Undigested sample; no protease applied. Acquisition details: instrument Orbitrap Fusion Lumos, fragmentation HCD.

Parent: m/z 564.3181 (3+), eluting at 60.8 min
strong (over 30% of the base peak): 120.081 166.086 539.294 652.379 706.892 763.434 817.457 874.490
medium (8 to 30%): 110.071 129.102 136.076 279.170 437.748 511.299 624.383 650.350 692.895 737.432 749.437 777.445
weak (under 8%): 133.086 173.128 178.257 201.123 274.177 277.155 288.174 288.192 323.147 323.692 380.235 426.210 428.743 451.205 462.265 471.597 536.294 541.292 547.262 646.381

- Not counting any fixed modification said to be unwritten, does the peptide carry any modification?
  No, nothing to report.

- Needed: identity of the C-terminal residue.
  Phenylalanine, written F.

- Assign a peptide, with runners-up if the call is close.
  HPRAIALDPRDGILF (confidence 99%)

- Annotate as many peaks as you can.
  {"166.09": "y1", "279.17": "y2", "817.46": "y7", "777.45": "y14²⁺", "288.17": "b5²⁺", "646.38": "b6", "323.69": "b6²⁺", "380.24": "b7²⁺", "874.49": "b8", "437.75": "b8²⁺", "650.35": "b12²⁺", "706.89": "b13²⁺", "763.43": "b14²⁺", "428.74": "b8-H2O²⁺", "426.21": "int PRDG", "539.29": "int PRDGI", "652.38": "int PRDGIL", "110.07": "immonium H", "120.08": "immonium F"}

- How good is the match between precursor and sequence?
  Compared with the calculated m/z (564.3178), the error amounts to +0.6 ppm.

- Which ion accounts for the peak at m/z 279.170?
  That peak, m/z 279.170, is y2: the last 2 residues (LF), charge 1+.